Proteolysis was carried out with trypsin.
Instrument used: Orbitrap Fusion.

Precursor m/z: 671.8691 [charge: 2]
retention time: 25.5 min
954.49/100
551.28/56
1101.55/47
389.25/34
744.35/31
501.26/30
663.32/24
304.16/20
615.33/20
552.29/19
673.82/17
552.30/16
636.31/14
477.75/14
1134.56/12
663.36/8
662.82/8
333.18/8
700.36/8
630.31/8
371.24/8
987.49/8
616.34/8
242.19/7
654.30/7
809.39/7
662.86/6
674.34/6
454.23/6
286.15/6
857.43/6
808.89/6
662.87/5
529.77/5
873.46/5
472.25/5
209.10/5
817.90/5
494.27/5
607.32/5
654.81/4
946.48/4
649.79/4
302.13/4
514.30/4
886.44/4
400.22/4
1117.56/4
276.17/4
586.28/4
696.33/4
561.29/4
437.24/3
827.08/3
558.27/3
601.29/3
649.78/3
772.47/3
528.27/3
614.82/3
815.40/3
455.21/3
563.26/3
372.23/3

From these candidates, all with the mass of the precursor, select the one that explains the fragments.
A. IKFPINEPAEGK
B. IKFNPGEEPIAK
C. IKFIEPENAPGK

A
Matches (b and y ions) = 12 for A, 7 for B and 8 for C.

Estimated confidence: high, 99%
Assignments:
  242.19 b2
  276.17 int KF
  333.18 y3
  371.24 b3-H2O
  372.23 b3-NH3
  389.25 b3
  454.23 int PINE
  472.25 int FPIN
  477.75 y9^2
  501.26 y5
  551.28 y10^2
  615.33 y11^2
  630.31 y6
  662.86 precursor-H2O^2
  663.36 precursor-NH3^2
  744.35 y7
  857.43 y8
  954.49 y9
  1101.55 y10